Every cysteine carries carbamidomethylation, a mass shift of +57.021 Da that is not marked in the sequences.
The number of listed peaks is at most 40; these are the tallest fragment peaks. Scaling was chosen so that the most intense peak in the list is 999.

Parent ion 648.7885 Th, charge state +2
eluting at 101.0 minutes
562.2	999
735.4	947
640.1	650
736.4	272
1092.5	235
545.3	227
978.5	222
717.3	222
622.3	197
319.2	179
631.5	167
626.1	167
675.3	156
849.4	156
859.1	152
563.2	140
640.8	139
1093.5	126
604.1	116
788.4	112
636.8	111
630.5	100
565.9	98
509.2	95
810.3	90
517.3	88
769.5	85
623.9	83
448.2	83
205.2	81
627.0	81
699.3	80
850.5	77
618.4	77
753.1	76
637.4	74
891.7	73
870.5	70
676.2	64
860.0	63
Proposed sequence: FCGGSLINENW, probability 0.99
Mods: only the fixed ones | Matched intensity: 72% | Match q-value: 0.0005 | Protein: Chymotrypsinogen A (P00766)
Fragment matches: 205.2 = y1; 319.2 = y2; 448.2 = y3; 509.2 = b5; 545.3 = y4-NH3; 562.2 = y4; 563.2 = y4 13C; 622.3 = b6; 640.1 = parent-H2O²⁺; 675.3 = y5; 676.2 = y5 13C; 717.3 = b7-H2O; 735.4 = b7; 736.4 = b7 13C; 788.4 = y6; 849.4 = b8; 850.5 = b8 13C; 978.5 = b9; 1092.5 = b10; 1093.5 = b10 13C

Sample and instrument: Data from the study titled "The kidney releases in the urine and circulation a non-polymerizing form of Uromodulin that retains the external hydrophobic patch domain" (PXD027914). Biological source: Homo sapiens. Recorded for this sample: method: Orbitrap Fusion Lumos, chymotrypsin digest, CID. The digest was prepared with chymotrypsin. Ions fragmented via CID. Low-resolution MS/MS; allow 0.5 m/z on fragment masses.